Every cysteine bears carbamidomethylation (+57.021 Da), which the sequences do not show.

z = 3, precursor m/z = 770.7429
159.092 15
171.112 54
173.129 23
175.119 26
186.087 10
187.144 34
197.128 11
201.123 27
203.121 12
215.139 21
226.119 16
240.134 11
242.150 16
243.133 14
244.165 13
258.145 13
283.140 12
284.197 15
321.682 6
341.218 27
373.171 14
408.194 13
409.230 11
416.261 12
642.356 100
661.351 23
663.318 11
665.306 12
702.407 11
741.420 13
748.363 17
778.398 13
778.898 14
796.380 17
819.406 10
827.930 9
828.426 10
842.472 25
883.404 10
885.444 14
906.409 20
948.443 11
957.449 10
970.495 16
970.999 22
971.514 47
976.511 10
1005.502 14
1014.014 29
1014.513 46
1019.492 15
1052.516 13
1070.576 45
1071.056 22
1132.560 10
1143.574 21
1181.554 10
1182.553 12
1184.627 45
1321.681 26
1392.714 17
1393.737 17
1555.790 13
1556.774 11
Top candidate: VALSGLDVYAHNVETVPELQR (99%)
Mods: none | Monoisotopic mass: 2309.2016 Da | Error: +2.3 ppm | Intensity explained: 65% | Cleavages seen: 16 of 20 | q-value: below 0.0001 | Protein match: Lipoyl synthase, mitochondrial (Lias, Q99M04) | Residues: 225-245 | Taxon: Mus musculus | Precursor neutral mass: 2309.207 Da
Fragment matches: b2 = 171.11 | internal LS-CO = 173.13 | y1 = 175.12 | internal VP = 197.13 | internal LS = 201.12 | internal EL-CO = 215.14 | internal LSG-H2O = 240.13 | internal LQ = 242.15 | internal EL = 243.13 | internal LSG = 258.15 | b3 = 284.20 | y5²⁺ = 321.68 | internal SGLD = 373.17 | y3 = 416.26 | y5 = 642.36 | y11²⁺ = 661.35 | y6 = 741.42 | y13²⁺ = 778.40 | y13²⁺ isotope = 778.90 | y14²⁺ = 827.93 | y14²⁺ isotope = 828.43 | y7 = 842.47 | y15²⁺ = 885.44 | y17²⁺ = 970.50 | y17²⁺ isotope = 971.00 | y8 = 971.51 | y18-NH3²⁺ = 1005.50 | y18²⁺ = 1014.01 | y18²⁺ isotope = 1014.51 | y9 = 1070.58 | y10 = 1184.63 | y11 = 1321.68 | y12 = 1392.71 | y13 = 1555.79

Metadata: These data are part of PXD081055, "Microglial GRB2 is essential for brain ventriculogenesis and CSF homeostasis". The sample derives from Mus musculus. Sample conditions: material: whole brain; genotype: microglia-specific Grb2 knockout (Cx3cr1-Cre Grb2 fl/fl); health: hydrocephalus. Protease used: trypsin. Acquisition: HCD on Q Exactive Plus.